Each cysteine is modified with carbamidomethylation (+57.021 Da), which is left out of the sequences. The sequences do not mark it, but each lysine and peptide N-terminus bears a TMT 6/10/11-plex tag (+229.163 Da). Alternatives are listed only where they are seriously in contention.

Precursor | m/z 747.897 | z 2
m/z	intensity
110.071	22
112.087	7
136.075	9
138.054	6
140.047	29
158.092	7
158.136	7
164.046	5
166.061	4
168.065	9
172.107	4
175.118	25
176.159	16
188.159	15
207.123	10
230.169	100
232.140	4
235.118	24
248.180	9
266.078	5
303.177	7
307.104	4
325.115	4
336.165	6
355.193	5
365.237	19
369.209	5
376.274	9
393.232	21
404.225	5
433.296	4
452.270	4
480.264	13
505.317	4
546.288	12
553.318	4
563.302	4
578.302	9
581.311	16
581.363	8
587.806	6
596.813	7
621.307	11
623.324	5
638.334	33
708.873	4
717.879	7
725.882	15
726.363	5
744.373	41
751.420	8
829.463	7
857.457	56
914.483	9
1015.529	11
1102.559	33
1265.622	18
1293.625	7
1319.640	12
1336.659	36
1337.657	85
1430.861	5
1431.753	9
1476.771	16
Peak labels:
175.118 y1 +R
232.140 y2 +G
303.177 y3 +A
404.225 y4 +T
638.334 y6 +PH
751.420 y7 +L
914.483 y8 +Y
1015.529 y9 +T
1102.559 y10 +S
393.232 b1 +Y
480.264 b2 +S
581.311 b3 +T
744.373 b4 +Y
857.457 b5 +L
546.288 b7++ +PH
596.813 b8++ +T
158.092 y1-NH3
621.307 y6-NH3
563.302 b3-H2O
726.363 b4-H2O
587.806 b8-H2O++
623.324 b9-H2O++
365.237 a1
452.270 a2
553.318 a3
829.463 a5
207.123 internal PH-CO
235.118 internal PH
336.165 internal PHT
110.071 imm H
112.087 imm R-NH3
136.075 imm Y
230.169 intact tag
Matches:
  YSTYLPHTAGR (confidence 99%)
Modified residues: only the fixed ones
Intensity explained: 60%
Bond coverage: 9 of 10
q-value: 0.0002
Protein: Small ribosomal subunit protein uS7 domain-containing protein (NEMVEDRAFT_v1g160743, A7RMZ3)
Organism: Nematostella vectensis
Measured neutral mass: 1493.779 Da
Stretches of unproven order: P6-H7

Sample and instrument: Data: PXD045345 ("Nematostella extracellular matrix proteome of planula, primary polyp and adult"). Material from Nematostella vectensis was analysed. Experimental condition: material: decellularized mesoglea (extracellular matrix). Proteolysis was carried out with trypsin. The data come from Q Exactive.